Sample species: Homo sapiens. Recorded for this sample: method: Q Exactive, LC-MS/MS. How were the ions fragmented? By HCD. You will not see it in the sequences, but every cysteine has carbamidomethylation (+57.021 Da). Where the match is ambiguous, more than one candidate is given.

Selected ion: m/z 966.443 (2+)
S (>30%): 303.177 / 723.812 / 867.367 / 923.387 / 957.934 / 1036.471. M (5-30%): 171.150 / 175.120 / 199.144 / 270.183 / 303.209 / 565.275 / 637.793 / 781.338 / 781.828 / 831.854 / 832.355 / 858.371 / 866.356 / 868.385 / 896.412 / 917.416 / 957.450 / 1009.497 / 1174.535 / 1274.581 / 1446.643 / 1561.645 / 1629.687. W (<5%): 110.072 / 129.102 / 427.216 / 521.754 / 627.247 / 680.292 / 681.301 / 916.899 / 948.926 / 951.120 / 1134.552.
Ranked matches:
1. VVATN[Deamidated]GDTHLGGEDFDQR, probability 99%
Mods: deamidation on N5
Theoretical neutral mass: 1930.8657 Da
Share of listed intensity explained: 88%
Bonds covered: 13 of 17
Protein match: Endoplasmic reticulum chaperone BiP (HSPA5, P11021)
Location: 244-261
Species: Homo sapiens
Neutral mass: 1930.871 Da
Fragment annotation:
imm. H 110.072
a2 171.150
y1 175.120
b2 199.144
b3 270.183
y2 303.177
y4 565.275
y11 2+ 637.793
y5 680.292
y13 2+ 723.812
y14 2+ 781.338
y15 2+ 831.854
y15 2+ isotope 832.355
y16-H2O 2+ 858.371
y7 866.356
y16 2+ 867.367
b9 896.412
y17 2+ 916.899
y8 923.387
prec-H2O 2+ 957.450
prec-NH3 2+ 957.934
b10 1009.497
y9 1036.471
y11 1274.581
y13 1446.643
y14 1561.645
b16 1629.687